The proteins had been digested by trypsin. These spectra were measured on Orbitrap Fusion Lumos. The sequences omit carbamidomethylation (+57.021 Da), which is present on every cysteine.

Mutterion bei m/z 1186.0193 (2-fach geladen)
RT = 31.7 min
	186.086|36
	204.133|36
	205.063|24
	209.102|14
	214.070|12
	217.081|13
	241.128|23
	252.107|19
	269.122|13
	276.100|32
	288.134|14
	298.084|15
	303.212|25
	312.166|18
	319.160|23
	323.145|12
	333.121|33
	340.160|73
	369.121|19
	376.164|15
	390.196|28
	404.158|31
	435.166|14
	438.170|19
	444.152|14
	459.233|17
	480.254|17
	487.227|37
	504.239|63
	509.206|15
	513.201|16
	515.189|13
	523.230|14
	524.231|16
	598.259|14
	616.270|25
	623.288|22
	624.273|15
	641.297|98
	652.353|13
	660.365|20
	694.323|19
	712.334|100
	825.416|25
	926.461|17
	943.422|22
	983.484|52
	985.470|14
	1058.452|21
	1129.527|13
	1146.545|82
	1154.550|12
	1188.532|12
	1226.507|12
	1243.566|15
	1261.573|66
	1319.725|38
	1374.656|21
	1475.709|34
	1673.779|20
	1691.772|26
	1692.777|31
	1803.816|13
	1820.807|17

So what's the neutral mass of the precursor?
The expression (m/z − 1.00728) × 2 evaluates to 2370.024 Da.

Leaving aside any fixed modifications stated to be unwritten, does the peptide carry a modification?
Yes: oxidation on M4.

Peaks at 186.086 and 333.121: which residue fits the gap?
The gap comes to 147.035. The residue that fits is methionine (M) with oxidation, residue mass 147.035.

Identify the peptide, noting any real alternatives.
{"GAGM[Oxidation]AFESETIDYGTIAHNADGK": "secure"}

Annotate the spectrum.
b3 186.086
y2 204.133
int(GM[Oxidation]) 205.063
int(AH) 209.102
int(ES) 217.081
int(HN) 252.107
b4-CH4SO 269.122
int(AGM[Oxidation]) 276.100
y3 319.160
int(AHN) 323.145
b4 333.121
b5-CH4SO 340.160
a5 376.164
y4 390.196
b5 404.158
int(HNAD) 438.170
b6-CH4SO 487.227
y5 504.239
b7-CH4SO 616.270
y6-H2O 623.288
y6-NH3 624.273
y6 641.297
y7-H2O 694.323
y7 712.334
y8 825.416
y9 926.461
y10 983.484
y11-NH3 1129.527
y11 1146.545
y12-H2O 1243.566
y12 1261.573
y13 1374.656
y14 1475.709
y16-H2O 1673.779
y16 1691.772
y16 13C 1692.777
b18-CH4SO 1803.816
y17 1820.807

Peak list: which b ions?
b3, b4 and b5.

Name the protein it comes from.
DUF1573 domain-containing protein (Fjoh_1722, A5FJ62), residues 38 to 60.

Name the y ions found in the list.
y2, y3, y4, y5, y6, y7, y8, y9, y10, y11, y12, y13, y14, y16 and y17.